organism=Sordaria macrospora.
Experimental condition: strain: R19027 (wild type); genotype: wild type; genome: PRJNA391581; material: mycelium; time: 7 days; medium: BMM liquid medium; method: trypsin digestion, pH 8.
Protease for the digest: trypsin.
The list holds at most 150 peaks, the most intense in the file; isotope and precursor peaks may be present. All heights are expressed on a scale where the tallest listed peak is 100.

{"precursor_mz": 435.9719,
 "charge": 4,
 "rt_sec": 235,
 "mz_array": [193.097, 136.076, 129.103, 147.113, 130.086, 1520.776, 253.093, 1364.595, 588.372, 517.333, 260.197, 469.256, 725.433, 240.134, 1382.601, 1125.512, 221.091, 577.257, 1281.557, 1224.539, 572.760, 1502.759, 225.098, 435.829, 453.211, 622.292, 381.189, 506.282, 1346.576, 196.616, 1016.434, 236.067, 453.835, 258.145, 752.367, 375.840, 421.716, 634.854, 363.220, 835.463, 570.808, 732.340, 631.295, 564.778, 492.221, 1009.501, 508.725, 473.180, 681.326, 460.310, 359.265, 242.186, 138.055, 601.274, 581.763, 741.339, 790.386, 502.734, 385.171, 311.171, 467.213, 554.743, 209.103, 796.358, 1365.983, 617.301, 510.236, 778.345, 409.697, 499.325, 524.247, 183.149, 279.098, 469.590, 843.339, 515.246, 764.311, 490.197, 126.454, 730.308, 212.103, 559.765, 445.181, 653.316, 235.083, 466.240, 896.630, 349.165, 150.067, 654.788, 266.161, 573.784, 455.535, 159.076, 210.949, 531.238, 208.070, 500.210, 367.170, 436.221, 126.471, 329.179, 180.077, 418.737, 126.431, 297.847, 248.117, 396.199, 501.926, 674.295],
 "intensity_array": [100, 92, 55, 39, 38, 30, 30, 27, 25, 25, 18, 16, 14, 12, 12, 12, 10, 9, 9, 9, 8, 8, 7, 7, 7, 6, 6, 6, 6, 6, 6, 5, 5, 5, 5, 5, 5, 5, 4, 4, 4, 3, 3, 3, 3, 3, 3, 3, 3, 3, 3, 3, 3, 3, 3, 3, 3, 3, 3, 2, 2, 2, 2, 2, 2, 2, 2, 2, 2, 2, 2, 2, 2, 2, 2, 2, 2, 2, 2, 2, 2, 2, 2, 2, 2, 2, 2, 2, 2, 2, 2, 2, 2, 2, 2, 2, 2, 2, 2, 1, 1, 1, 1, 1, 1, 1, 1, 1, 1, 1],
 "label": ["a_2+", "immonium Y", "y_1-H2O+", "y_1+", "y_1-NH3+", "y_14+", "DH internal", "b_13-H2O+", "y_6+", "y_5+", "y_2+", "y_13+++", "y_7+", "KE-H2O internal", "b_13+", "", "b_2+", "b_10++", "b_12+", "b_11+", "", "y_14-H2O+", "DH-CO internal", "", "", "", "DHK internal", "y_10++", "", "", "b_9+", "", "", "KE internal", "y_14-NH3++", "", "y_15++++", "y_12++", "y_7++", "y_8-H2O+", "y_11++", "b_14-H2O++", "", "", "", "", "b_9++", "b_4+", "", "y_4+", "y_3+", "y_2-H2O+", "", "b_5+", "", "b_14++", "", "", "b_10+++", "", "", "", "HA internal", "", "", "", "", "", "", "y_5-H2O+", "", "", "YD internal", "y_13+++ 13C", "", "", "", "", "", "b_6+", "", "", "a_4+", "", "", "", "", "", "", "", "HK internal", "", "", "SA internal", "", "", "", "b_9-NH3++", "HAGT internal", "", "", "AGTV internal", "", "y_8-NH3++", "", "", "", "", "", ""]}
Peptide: GYDHKESAQHAGTVLK
Confidence in the match: very high, 99%
Formula: C75H117N23O25 | Monoisotopic mass: 1739.8591 Da | Intensity explained: 81% | Bond coverage: 13 of 15 | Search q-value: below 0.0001 | Protein: Conidiophore development protein hymA (SMACR_07811, A0A8S8ZM42) | Organism: Sordaria macrospora | Order not fixed by the main ion series: S7-Q9